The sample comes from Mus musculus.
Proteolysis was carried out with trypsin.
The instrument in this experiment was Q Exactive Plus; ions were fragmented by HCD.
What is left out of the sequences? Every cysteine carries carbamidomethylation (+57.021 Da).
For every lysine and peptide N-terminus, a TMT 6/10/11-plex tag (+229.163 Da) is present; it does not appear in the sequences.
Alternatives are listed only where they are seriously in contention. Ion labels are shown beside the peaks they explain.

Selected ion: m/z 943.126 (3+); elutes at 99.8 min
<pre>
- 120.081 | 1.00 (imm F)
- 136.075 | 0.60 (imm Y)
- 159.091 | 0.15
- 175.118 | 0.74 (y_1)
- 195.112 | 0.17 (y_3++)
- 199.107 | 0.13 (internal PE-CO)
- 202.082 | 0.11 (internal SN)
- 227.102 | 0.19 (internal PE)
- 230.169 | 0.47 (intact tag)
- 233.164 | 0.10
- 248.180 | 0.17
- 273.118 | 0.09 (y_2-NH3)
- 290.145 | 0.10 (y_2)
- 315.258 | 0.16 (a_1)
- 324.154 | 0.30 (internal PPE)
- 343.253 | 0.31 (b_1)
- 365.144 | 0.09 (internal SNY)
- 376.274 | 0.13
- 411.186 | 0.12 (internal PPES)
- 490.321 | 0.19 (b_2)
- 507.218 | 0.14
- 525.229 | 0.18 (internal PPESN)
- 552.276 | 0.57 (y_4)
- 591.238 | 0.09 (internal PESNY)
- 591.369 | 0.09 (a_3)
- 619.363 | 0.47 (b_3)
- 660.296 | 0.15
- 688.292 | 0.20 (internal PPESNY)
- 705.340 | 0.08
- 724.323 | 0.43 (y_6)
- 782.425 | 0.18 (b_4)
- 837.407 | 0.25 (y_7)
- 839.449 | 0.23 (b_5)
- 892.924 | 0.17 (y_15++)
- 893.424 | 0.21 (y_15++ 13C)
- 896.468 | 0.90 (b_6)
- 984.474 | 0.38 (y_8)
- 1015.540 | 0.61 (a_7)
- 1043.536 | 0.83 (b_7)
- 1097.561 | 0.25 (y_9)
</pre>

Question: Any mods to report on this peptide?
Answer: Modifications to report: none.

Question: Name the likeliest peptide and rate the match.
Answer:
  LFEYGGFPPESNYLFLGDYVDR, almost certain, 99%

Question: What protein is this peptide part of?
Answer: Serine/threonine-protein phosphatase PP1-alpha catalytic subunit (Ppp1ca, P62137), residues 75 to 96; number of other genes with the same peptide: 1.

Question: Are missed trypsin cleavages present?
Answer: No missed sites.

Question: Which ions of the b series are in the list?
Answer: b1, b2, b3, b4, b5, b6 and b7.